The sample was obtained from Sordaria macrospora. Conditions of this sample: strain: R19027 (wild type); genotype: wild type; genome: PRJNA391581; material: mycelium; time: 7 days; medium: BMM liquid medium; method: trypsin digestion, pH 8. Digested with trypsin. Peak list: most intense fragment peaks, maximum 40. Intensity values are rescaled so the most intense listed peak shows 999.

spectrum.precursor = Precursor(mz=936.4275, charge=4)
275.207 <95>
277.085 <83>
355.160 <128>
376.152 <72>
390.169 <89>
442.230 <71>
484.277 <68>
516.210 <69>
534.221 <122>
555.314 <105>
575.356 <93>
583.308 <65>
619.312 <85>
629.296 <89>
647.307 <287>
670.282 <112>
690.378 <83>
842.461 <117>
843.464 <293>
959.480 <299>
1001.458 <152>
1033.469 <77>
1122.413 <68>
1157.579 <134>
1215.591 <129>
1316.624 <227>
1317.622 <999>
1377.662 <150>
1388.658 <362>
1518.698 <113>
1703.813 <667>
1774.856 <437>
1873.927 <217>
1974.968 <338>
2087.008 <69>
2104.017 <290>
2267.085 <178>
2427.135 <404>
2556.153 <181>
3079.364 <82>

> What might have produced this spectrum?
SAVM[+15.9949]ELPEQWEC[+57.0215]YETVAPTQYGPTPGDDGKDKK
Conf.: secure
Next best: none found

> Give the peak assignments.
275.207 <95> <y2>
277.085 <83> <int(M[+15.9949]E)>
355.160 <128> <int(PEQ)>
376.152 <72> <int(VM[+15.9949]E)>
390.169 <89> <int(M[+15.9949]EL)>
442.230 <71> <unassigned>
484.277 <68> <unassigned>
516.210 <69> <b5-H2O>
534.221 <122> <b5>
555.314 <105> <unassigned>
575.356 <93> <y5>
583.308 <65> <b6-CH4SO>
619.312 <85> <a6>
629.296 <89> <b6-H2O>
647.307 <287> <b6>
670.282 <112> <int(PEQWE)>
690.378 <83> <y6>
842.461 <117> <unassigned>
843.464 <293> <unassigned>
959.480 <299> <y9>
1001.458 <152> <b9>
1033.469 <77> <unassigned>
1122.413 <68> <unassigned>
1157.579 <134> <y11>
1215.591 <129> <unassigned>
1316.624 <227> <unassigned>
1317.622 <999> <unassigned>
1377.662 <150> <y13>
1388.658 <362> <unassigned>
1518.698 <113> <unassigned>
1703.813 <667> <y16>
1774.856 <437> <y17>
1873.927 <217> <y18>
1974.968 <338> <y19>
2087.008 <69> <y20-NH3>
2104.017 <290> <y20>
2267.085 <178> <y21>
2427.135 <404> <unassigned>
2556.153 <181> <y23>
3079.364 <82> <y27-NH3>

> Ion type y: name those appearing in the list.
y2, y5, y6, y9, y11, y13, y16, y17, y18, y19, y20, y21 and y23.

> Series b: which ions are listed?
b5, b6 and b9.

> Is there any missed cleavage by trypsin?
Yes; the enzyme missed 2, after K30 and K32.